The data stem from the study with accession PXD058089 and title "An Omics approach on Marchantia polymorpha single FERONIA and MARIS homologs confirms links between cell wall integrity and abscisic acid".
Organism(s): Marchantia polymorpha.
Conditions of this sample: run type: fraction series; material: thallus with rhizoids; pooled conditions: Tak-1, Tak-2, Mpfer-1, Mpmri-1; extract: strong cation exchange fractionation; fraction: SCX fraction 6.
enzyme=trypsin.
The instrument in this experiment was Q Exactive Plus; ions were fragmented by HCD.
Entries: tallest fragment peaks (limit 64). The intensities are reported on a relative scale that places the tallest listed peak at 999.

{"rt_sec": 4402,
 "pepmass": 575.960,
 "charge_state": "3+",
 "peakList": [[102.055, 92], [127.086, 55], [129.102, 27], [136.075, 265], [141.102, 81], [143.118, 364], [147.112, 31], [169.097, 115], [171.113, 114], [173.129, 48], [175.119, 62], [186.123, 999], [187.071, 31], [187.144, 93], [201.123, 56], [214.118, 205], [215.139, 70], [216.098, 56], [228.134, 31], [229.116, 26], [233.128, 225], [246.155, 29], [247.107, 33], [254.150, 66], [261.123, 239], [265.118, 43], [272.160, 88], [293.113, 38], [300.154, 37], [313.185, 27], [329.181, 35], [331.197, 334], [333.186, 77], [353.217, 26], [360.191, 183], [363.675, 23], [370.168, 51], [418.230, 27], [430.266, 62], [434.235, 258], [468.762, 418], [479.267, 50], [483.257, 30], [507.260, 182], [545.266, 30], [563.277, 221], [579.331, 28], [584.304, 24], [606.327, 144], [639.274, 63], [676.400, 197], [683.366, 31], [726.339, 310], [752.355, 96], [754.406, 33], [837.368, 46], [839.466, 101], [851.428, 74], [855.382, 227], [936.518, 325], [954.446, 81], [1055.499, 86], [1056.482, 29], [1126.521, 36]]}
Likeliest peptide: GITINTATVEYETSAR (confidence 0.99)
Intensity explained: 33%
Bond coverage: 11 of 15
Order not fixed by the main ion series: G1-I2, I4-A7
Identified fragments: y1 = 175.119 | y2 = 246.155 | y3 = 333.186 | y4 = 434.235 | y5 = 563.277 | y6 = 726.339 | y6(2+) = 363.675 | y7 = 855.382 | y8 = 954.446 | y9 = 1055.499 | b2 = 171.113 | b3 = 272.160 | y5-H2O = 545.266 | y7-H2O = 837.368 | b3-H2O = 254.150 | b8-H2O = 754.406 | a2 = 143.118 | int(TIN) = 329.181 | E immonium = 102.055 | Y immonium = 136.075
Further peaks fit a co-eluting peptide: NVPYVFVPSK, charge 2, m/z 575.32; its peaks: y1 = 147.112 | b2 = 214.118 | y3 = 331.197 | y4 = 430.266 | y6 = 676.400 | y7 = 839.466 | y8 = 936.518